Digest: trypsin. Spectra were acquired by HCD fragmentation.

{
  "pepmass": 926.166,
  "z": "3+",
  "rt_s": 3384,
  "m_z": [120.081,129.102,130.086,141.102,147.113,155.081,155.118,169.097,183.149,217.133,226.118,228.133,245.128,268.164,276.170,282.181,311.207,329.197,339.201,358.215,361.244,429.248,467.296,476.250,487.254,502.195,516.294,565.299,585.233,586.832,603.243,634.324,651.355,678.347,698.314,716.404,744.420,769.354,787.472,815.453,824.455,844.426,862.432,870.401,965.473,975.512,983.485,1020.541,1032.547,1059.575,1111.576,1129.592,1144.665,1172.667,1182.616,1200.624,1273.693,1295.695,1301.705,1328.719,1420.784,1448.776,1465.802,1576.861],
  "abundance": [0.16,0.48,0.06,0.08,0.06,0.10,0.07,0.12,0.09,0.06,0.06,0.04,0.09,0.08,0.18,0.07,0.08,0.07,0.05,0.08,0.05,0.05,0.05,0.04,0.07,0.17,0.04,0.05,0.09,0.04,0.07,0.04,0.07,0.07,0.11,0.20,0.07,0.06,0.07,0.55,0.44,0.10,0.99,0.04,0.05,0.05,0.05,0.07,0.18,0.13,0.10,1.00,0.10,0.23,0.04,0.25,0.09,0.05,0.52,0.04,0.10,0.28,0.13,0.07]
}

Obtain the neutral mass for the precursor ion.
2775.476 Da = 3 × (m/z − 1.00728).

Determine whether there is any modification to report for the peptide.
Negative.

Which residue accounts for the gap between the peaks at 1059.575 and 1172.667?
Subtraction gives 113.092, which matches the residue mass of leucine or isoleucine (L/I) (113.084).

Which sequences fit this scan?
APIFMRVPFLEFKAPGIPSGMETLK, confident

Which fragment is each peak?
120.081 (imm F), 129.102 (y1-H2O), 130.086 (y1-NH3), 141.102 (a2), 147.113 (y1), 155.081 (internal-PG), 169.097 (b2), 217.133 (internal-PF-CO), 226.118 (internal-APG), 245.128 (internal-PF), 268.164 (internal-PGI), 276.170 (internal-FK), 282.181 (b3), 339.201 (internal-APGI), 358.215 (internal-PIF), 361.244 (y3), 429.248 (b4), 476.250 (internal-EFKA), 487.254 (internal-PFLE), 502.195 (internal-PSGME), 565.299 (y11²⁺), 586.832 (b10²⁺), 603.243 (internal-PSGMET), 634.324 (internal-PFLEF), 651.355 (b11²⁺), 678.347 (y6), 744.420 (internal-PIFMRV), 815.453 (b7), 824.455 (b14²⁺), 844.426 (y8-H2O), 862.432 (y8), 975.512 (y9), 1032.547 (y10), 1059.575 (b9), 1111.576 (y11-H2O), 1129.592 (y11), 1144.665 (a10), 1172.667 (b10), 1182.616 (y12-H2O), 1200.624 (y12), 1295.695 (y23-H2O²⁺), 1301.705 (b11), 1328.719 (y13), 1420.784 (a12), 1448.776 (b12), 1576.861 (b13)

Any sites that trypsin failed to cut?
2 missed, following R6 and K13.

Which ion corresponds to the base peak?
That peak, m/z 1129.592, is y11: the last 11 residues (PGIPSGMETLK), charge 1+.